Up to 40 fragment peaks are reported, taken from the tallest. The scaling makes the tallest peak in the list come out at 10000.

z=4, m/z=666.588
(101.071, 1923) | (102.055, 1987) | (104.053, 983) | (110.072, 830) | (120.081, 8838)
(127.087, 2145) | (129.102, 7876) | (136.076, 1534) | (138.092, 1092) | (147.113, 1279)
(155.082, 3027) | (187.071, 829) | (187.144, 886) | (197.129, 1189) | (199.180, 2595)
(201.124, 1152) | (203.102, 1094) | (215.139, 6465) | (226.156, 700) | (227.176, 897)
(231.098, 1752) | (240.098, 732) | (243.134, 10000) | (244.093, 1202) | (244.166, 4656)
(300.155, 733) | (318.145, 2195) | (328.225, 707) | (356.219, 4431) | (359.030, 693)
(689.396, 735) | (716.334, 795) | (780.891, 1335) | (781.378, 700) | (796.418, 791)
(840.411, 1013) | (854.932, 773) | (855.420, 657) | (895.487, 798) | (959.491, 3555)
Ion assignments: 243.134 = b2; 120.081 = imm. F; 129.102 = y1-H2O; 215.139 = a2; 244.166 = y2; 356.219 = b3; 959.491 = y8; 199.180 = LL-CO internal; 102.055 = imm. E; 101.071 = imm. Q; 231.098 = TE internal; 780.891 = y13^2+; 147.113 = y1; 244.093 = NE internal; 203.102 = TE-CO internal; 104.053 = imm. M; 227.176 = LL internal; 895.487 = y8-CH4SO; 716.334 = PEDM(+15.99)VK internal; 328.225 = a3; 226.156 = y2-H2O
Top hit: LELLTEEQFNEMVKPEDM(+15.99)VKPK [90%]
Formula: C117H191N27O39S2
Bond coverage: 6 of 21
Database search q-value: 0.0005
Observed mass: 2662.323 Da

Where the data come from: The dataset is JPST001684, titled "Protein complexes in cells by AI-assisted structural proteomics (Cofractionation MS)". Derived from Bacillus subtilis subsp. subtilis str. 168. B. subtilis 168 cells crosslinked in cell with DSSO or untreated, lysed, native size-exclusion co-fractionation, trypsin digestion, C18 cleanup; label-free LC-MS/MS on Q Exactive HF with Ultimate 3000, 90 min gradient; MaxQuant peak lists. Sample details: strain: 168. Proteins were subjected to digestion with trypsin.